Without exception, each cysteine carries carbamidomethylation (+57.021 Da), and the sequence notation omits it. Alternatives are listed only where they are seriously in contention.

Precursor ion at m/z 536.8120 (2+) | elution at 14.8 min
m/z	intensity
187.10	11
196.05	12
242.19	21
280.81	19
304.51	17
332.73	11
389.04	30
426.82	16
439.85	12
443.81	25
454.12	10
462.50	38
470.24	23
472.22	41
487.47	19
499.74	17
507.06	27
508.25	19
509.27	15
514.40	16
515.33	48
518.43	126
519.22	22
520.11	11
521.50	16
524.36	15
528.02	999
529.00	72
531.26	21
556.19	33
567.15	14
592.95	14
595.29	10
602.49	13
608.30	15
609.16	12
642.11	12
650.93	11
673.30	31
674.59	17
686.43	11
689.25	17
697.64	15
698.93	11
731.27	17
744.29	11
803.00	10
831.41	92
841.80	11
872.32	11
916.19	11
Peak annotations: 673.30 = y6, 831.41 = y8 +SA, 242.19 = b2 +QI, 470.24 = y4-NH3, 528.02 = prec-H2O 2+
Likeliest peptide: QISAGELRAK (95%)
PTMs: none; Elemental formula: C45H81N15O15; Monoisotopic mass: 1071.6037 Da; Matched intensity: 55%; Bonds covered: 2 of 9; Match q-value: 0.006; Stretches of unproven order: Q1-I2, S3-A4, G5-K10

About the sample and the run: The sample derives from Trichococcus patagoniensis. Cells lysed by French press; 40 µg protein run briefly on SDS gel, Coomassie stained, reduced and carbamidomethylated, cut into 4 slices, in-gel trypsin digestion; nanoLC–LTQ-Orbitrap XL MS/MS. Recorded for this sample: strain: DSM 18806T; material: cells; treatment: growth at 0 °C; extract: French press lysate, in-gel tryptic digest; fraction: gel slice d. Proteolysis was carried out with trypsin. Fragmented using CID. Fragment masses are of low resolution, good to about 0.5 m/z.